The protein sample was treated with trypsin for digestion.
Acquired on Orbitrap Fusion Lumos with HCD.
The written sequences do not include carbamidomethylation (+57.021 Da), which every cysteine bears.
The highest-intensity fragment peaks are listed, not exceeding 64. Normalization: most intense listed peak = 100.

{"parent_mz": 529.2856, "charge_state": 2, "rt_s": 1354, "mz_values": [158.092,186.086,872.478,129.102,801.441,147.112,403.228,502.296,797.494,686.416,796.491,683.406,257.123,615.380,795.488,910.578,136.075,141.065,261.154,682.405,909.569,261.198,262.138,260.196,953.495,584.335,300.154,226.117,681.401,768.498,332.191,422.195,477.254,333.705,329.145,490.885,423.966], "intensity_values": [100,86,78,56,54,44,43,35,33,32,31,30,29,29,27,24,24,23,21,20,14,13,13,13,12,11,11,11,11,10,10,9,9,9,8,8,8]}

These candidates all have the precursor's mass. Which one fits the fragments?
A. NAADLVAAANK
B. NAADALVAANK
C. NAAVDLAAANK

The answer is B.

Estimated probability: 99%
Peak annotations:
ion	m/z
a2	158.09
b2	186.09
y9	872.48
y1-H2O	129.10
y8	801.44
y1	147.11
y4	403.23
y5	502.30
y7	686.42
b3	257.12
y6	615.38
y2	261.15
int DAL	300.15
y3	332.19
int AADA	329.15